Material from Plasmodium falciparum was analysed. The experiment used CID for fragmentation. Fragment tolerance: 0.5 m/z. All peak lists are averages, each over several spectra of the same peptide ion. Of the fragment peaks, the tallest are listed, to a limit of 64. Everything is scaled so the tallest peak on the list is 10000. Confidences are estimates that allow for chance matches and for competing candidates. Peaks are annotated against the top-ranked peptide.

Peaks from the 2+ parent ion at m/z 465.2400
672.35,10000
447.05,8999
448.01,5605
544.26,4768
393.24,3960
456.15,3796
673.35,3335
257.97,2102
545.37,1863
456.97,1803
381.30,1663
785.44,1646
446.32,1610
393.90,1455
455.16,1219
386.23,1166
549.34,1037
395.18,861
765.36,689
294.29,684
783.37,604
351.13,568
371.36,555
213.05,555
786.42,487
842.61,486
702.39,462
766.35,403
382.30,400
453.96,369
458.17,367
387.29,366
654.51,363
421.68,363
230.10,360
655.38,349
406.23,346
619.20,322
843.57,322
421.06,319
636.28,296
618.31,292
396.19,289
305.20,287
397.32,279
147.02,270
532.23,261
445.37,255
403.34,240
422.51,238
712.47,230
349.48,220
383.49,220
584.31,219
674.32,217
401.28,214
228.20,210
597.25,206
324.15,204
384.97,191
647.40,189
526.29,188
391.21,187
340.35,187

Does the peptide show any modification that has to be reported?
No, nothing to report.

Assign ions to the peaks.
- a3, 230.10
- b3, 257.97
- y2, 294.29
- y3, 381.30
- y3 iso1, 382.30
- b4, 386.23
- b4 iso1, 387.29
- y6(2+), 393.24
- p-18(2+), 456.15
- y4-18, 526.29
- b5-17, 532.23
- y4, 544.26
- y4 iso1, 545.37
- b5, 549.34
- b6-18, 618.31
- b6-17, 619.20
- b6, 636.28
- y5, 672.35
- y5 iso1, 673.35
- b7-18, 765.36
- b7, 783.37
- y6, 785.44
- y6 iso1, 786.42

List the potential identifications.
SGIQYSFK
Assignment confidence: 99%

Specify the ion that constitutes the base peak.
The annotation at m/z 672.35 is y5, which stands for the last 5 residues (QYSFK), charge 1+.

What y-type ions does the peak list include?
y2, y3, y4, y5 and y6.